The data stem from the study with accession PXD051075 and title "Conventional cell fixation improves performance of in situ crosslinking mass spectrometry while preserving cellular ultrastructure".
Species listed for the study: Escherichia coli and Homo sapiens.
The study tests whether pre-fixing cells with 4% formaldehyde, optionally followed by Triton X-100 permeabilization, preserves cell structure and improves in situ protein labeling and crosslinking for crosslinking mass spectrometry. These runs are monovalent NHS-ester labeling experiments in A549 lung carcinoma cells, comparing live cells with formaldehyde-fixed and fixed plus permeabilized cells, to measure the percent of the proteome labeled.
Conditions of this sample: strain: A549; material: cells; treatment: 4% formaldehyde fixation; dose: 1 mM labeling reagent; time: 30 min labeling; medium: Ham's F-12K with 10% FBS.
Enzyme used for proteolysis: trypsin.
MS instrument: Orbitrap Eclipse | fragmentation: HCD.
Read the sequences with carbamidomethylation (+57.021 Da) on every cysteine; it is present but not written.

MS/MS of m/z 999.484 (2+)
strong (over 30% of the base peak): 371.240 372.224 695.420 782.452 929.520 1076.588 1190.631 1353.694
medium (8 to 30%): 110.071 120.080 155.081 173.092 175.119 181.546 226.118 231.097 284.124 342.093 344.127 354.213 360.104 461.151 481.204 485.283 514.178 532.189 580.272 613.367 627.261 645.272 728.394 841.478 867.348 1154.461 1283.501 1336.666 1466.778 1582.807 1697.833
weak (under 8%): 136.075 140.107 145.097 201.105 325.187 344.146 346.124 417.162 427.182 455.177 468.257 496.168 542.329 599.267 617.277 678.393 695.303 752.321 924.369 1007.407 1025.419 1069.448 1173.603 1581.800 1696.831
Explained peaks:
y1 +R	175.119
y3 +PV	371.240
y4 +N	485.283
y6 +PL	695.420
y7 +S	782.452
y8 +F	929.520
y9 +F	1076.588
y10 +N	1190.631
y11 +Y	1353.694
y12 +I	1466.778
y13 +D	1581.800
y14 +N[Deamidated]	1696.831
b2 +AT	173.092
b4 +EN[Deamidated]	417.162
b5 +D	532.189
b6 +I	645.272
b9 +YNF	1069.448
y3-NH3	354.213
y4-NH3	468.257
y6-NH3	678.393
y10-NH3	1173.603
y11-NH3	1336.666
b2-H2O	155.081
b3-H2O	284.124
b5-H2O	514.178
b6-H2O	627.261
a2	145.097
a6	617.277
internal TE	231.097
internal PLN	325.187
internal EN[Deamidated]D-H2O	342.093
internal N[Deamidated]DI	344.146
internal TEN[Deamidated]	346.124
internal EN[Deamidated]D	360.104
internal TEN[Deamidated]D	461.151
immonium F	120.080
immonium Y	136.075
y13 M+1	1582.807
y14 M+1	1697.833
Sequence: ATEN[Deamidated]DIYNFFSPLNPVR - 99%
Calculated mass: 1996.9531 Da; Bond coverage: 13 of 16; Order not shown by the fragments: A1-T2, P12-L13, P15-V16